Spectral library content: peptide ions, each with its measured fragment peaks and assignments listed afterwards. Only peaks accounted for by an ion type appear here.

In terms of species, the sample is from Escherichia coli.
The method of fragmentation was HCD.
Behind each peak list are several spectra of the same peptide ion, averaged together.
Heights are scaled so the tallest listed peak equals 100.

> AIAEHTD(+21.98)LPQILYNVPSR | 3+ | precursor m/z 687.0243
157.1344 = 100 "a2"
937.9768 = 73 "y16(2+)"
175.1198 = 60 "y1"
185.1294 = 54 "b2"
735.3817 = 53 "y6"
837.9364 = 48 "y14(2+)"
769.4071 = 45 "y13(2+)"
848.4658 = 42 "y7"
572.3205 = 33 "y5"
902.4637 = 33 "y15(2+)"
359.2062 = 30 "y3"
256.1668 = 30 "b3"
549.7662 = 26 "b10(2+)"
342.1773 = 25 "y3-NH3"
211.1450 = 23 "internal LP"
183.1499 = 22 "internal LP-CO"
718.8822 = 21 "y12(2+)"
760.3268 = 19 "b7"
1098.5262 = 18 "b10"
226.1199 = 18 "internal PQ"
961.5480 = 18 "y8"
873.4106 = 16 "b8"
625.6542 = 15 "y16(3+)"
606.3060 = 15 "b11(2+)"
158.0926 = 13 "y1-NH3"
197.1295 = 13 "internal VP"
681.3477 = 12 "p-NH3(3+)"
458.2735 = 11 "y4"
314.1734 = 10 "internal IAE"
169.1343 = 9 "internal VP-CO"
573.3165 = 9 "y5+i"
P(correct): 0.99

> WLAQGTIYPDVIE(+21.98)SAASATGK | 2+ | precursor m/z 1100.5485
272.1764 = 100 "a2"
1267.6162 = 63 "y13"
300.1713 = 56 "b2"
159.0918 = 43 "imm. W"
204.1344 = 37 "y2"
1430.6780 = 35 "y14"
305.1825 = 32 "y3"
1055.5363 = 28 "y11"
1701.8324 = 26 "y17"
129.1024 = 26 "y1-H2O"
371.2083 = 22 "b3"
147.1131 = 20 "y1"
200.1035 = 15 "internal AQ"
463.2521 = 14 "y5"
1543.7609 = 14 "y15"
136.0760 = 13 "imm. Y"
376.2206 = 12 "y4"
130.0865 = 11 "y1-NH3"
101.0711 = 11 "imm. Q"
269.1247 = 11 "internal QGT-H2O"
1900.9327 = 11 "y19"
1644.8210 = 10 "y16"
186.1242 = 9 "y2-H2O"
534.2867 = 8 "y6"
312.1562 = 8 "internal PDV"
186.0877 = 8 "internal QG"
287.1351 = 8 "internal QGT"
1249.6115 = 8 "y13-H2O"
843.3836 = 8 "y9"
956.4760 = 7 "y10"
639.3271 = 7 "b6-H2O"
1170.5634 = 7 "y12"
P(correct): 0.99